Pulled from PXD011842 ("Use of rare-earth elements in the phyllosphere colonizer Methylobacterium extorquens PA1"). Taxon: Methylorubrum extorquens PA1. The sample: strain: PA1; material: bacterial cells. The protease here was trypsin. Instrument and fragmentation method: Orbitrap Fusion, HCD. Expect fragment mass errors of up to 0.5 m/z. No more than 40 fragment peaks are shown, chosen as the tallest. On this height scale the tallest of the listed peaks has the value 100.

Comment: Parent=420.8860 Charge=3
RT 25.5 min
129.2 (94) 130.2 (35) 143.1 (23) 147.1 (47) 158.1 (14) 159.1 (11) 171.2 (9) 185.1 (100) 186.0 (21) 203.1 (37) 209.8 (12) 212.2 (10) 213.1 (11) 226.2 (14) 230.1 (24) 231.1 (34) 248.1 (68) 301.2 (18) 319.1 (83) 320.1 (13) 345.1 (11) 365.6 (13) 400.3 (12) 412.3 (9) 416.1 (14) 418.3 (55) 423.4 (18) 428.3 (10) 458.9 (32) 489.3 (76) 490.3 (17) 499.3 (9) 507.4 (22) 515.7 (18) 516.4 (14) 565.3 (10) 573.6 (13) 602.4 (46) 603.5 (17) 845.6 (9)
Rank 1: DDNADKLAVATK
Conf.: 99%
Could also be: none
PTMs: none | Error: +0.3 ppm | Specificity: one end was not made by the enzyme | Order not fixed by the main ion series: D5-K6
Interpreted peaks: 147.1 y1, 203.1 a2, 209.8 y4^2+, 213.1 b2-H2O, 230.1 y2-H2O, 231.1 b2, 248.1 y2, 301.2 y3-H2O, 319.1 y3, 345.1 b3, 400.3 y4-H2O, 416.1 b4, 418.3 y4, 423.4 y8^2+, 458.9 y9^2+, 489.3 y5, 490.3 y5 M+1, 507.4 b10^2+, 515.7 y10^2+, 573.6 y11^2+, 602.4 y6, 603.5 y6 M+1, 845.6 y8